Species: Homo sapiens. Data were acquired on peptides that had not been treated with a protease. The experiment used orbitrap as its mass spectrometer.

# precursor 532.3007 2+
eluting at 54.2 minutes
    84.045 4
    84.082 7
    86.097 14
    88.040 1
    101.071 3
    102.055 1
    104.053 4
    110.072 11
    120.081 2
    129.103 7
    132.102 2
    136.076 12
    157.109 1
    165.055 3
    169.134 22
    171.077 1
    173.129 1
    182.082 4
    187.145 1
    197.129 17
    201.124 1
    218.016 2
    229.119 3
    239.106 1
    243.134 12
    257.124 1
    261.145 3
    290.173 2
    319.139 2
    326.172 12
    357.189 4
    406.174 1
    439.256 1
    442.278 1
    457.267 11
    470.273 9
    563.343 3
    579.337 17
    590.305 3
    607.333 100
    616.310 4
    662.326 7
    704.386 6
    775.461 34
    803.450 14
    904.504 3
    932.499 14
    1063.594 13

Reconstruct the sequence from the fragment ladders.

The precursor is at m/z 532.3007, its charge is 2+, and its neutral mass is 1062.587 Da.

The y-ion series, read from the C-terminus, with a start of 19.018 (water plus a proton):
y1 132.102: +113.084 = L/I
y2 261.145: +129.043 = E
y4 457.267: +196.122 = a gap consistent with P + V
Last y ion to whole peptide (MH+): 606.33 = an unread stretch

Start at 1.007 (a proton) and follow the b series from the N-terminus:
b(n) 357.189: +356.182 = an unread stretch
b(n) 470.273: +113.084 = L/I
b(n) 607.333: +137.060 = H
b(n) 704.386: +97.053 = P
b(n) 803.450: +99.064 = V
b(n) 932.499: +129.049 = E
Step from the final b ion to the whole peptide (MH+ - H2O): 113.08 = L/I

These singly charged ions give only part of the sequence: <356.182>LHPVEL. Read L as L or I.

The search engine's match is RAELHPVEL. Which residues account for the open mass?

RAE weighs 356.181, for the gap of 356.182.
Whole peptide: calculated 1062.582 Da, measured 1062.587.

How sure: 99%
Peak identities: 607.333 b5+; 775.461 a7+; 169.134 int PV-CO; 579.337 a5+; 197.129 int PV; 86.097 imm(L/I); 932.499 b8+; 803.450 b7+; 1063.594 prec+; 326.172 int PVE; 243.134 y2-H2O+; 457.267 y4+; 110.072 imm(H); 470.273 b4+; 704.386 b6+; 357.189 b3+; 84.045 imm(E-H2O); 261.145 y2+; 590.305 b5-NH3+; 904.504 a8+; 229.119 int VE; 132.102 y1+; 102.055 imm(E); 439.256 y4-H2O+; 201.124 int VE-CO; 442.278 a4+